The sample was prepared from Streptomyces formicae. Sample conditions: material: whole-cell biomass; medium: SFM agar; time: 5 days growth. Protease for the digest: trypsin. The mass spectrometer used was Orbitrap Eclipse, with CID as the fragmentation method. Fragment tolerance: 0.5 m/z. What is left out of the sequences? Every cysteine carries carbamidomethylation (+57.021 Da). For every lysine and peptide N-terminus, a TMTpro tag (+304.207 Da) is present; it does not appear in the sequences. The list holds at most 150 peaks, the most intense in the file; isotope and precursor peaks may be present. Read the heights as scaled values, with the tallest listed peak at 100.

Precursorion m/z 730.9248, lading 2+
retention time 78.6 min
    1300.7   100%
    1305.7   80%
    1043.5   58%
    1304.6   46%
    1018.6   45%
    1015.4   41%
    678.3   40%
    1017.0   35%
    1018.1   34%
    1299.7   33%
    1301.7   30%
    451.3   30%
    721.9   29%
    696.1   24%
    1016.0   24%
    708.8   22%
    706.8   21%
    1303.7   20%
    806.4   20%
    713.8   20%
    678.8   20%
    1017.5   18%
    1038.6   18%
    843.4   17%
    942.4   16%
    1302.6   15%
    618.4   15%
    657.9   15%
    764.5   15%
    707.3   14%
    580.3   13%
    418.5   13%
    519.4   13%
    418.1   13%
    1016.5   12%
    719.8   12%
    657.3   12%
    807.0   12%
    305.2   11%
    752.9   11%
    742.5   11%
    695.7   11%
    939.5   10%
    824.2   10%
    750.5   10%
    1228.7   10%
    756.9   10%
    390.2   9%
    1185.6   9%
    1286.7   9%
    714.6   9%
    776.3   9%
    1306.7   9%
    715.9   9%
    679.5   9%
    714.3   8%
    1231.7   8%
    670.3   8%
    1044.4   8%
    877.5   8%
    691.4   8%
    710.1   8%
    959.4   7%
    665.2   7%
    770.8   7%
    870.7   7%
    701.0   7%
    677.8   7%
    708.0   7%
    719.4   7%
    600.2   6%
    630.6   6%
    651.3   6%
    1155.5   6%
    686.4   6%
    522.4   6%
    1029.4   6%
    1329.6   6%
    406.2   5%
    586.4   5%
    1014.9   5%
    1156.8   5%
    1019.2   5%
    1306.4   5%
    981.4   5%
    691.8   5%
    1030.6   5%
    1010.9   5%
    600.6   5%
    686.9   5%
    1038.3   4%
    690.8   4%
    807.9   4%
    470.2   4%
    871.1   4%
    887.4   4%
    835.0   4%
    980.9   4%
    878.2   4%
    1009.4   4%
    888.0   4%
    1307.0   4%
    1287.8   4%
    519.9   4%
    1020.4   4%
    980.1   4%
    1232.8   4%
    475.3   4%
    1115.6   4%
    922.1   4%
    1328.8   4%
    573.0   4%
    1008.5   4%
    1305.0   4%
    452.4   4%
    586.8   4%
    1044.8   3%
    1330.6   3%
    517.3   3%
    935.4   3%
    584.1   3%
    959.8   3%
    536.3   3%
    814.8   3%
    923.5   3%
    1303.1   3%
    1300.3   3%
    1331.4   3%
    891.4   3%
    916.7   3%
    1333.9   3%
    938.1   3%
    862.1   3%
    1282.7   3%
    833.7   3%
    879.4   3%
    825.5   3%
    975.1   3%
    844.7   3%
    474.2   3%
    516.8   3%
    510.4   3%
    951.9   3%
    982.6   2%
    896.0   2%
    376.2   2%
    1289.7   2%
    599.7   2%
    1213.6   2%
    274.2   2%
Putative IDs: {"LTVTGYVFTR": 0.90}
Modifications: only the fixed ones | Elemental formula: C62[13C]7H110N14[15N]2O18 | Calculated monoisotopic mass: 1459.8360 Da | Mass error: -0.6 ppm | Intensity explained: 16% | Cleavages seen: 9 of 9 | Protein: Catechol 1,2-dioxygenase 1 (KY5_0202c, A0A291Q0H8) | Protein positions: 104-113 | Protein's organism: Streptomyces formicae | Neutral mass: 1459.835 Da
Interpreted peaks: 390.2 = a(1), 406.2 = y(3)-NH3, 418.5 = b(1), 519.4 = b(2), 618.4 = b(3), 719.4 = b(4), 721.9 = prec-H2O++, 742.5 = y(6), 776.3 = b(5), 843.4 = y(7), 939.5 = b(6), 942.4 = y(8), 1038.6 = b(7), 1043.5 = y(9), 1044.4 = y(9) iso1, 1185.6 = b(8), 1286.7 = b(9), 1287.8 = b(9) iso1